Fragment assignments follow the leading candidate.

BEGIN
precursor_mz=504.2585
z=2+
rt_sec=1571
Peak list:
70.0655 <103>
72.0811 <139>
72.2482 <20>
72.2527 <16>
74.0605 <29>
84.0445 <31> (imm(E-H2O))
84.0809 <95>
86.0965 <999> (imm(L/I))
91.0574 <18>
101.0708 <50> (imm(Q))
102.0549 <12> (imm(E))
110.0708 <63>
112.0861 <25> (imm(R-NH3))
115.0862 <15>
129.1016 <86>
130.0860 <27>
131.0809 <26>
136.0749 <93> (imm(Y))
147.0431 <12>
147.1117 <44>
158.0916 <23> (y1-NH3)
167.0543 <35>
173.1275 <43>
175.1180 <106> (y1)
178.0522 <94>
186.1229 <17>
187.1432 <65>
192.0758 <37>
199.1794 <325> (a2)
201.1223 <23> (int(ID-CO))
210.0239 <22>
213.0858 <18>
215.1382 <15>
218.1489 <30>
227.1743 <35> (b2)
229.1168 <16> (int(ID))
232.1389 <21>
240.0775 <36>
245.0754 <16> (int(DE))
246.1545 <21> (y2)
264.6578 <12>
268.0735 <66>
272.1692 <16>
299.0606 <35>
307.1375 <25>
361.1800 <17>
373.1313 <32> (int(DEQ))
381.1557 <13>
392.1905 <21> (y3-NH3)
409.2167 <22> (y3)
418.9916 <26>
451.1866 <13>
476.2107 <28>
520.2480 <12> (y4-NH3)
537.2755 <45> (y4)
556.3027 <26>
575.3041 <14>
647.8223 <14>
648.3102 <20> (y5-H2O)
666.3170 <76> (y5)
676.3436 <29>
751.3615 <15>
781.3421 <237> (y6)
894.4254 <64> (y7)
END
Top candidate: IIDEQYAR (confidence 99%)
Share of listed intensity explained: 61%
Backbone bonds with an ion: 7 of 7
Protein match: ATP-dependent zinc metalloprotease FtsH (ftsH, A0A0K2GHB2)
Protein positions: 557-564
Species: Nitrospira moscoviensis
Precursor neutral mass: 1006.502 Da
Order not shown by the fragments: none

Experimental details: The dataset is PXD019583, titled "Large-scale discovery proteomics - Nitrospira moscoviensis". The origin of the sample is Nitrospira moscoviensis. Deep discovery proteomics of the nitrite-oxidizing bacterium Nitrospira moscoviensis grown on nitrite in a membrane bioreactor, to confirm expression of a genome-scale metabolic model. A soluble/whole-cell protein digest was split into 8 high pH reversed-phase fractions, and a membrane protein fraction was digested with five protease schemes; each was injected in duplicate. Sample details: run type: fraction series; strain: M-1; genome: NZ_CP011801.1; material: cells; medium: NOB mineral salts medium with nitrite; setting: membrane bioreactor, steady state; extract: soluble protein fraction, high pH reversed-phase fractionated; fraction: high pH fraction 2. Proteins were digested with trypsin. Which instrument? Q Exactive.